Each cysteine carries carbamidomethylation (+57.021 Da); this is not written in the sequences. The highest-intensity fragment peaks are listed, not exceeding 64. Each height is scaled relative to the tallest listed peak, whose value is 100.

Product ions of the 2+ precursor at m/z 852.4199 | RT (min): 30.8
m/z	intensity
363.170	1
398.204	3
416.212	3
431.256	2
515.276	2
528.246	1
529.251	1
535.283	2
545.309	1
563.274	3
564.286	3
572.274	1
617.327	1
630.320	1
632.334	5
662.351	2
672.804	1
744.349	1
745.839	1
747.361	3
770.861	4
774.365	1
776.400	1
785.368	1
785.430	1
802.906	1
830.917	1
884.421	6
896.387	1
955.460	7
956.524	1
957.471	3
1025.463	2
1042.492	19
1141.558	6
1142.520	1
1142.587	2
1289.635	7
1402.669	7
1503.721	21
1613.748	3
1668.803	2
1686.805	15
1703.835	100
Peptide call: TVTNFVSAHDSNGNLK (confidence 99%)
PTMs: none
Molecular formula: C72H114N22O26
Theoretical neutral mass: 1702.8275 Da
Share of listed intensity explained: 79%
Cleavages seen: 11 of 15
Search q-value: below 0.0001
Order not fixed by the main ion series: T1-V2, G13-K16
Matched peaks:
b4-H2O 398.204
b4 416.212
y4 431.256
b10-NH3++ 528.246
a5 535.283
y5 545.309
b5 563.274
y6 632.334
b6 662.351
y7 747.361
b15-NH3++ 770.861
y8 884.421
y9 955.460
b9 957.471
y10-NH3 1025.463
y10 1042.492
y11 1141.558
b11-NH3 1142.520
y13 1402.669
y14 1503.721
precursor 1703.835

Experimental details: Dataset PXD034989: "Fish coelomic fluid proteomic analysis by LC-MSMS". Protein digestion was performed with trypsin. Spectra were acquired on timsTOF Pro.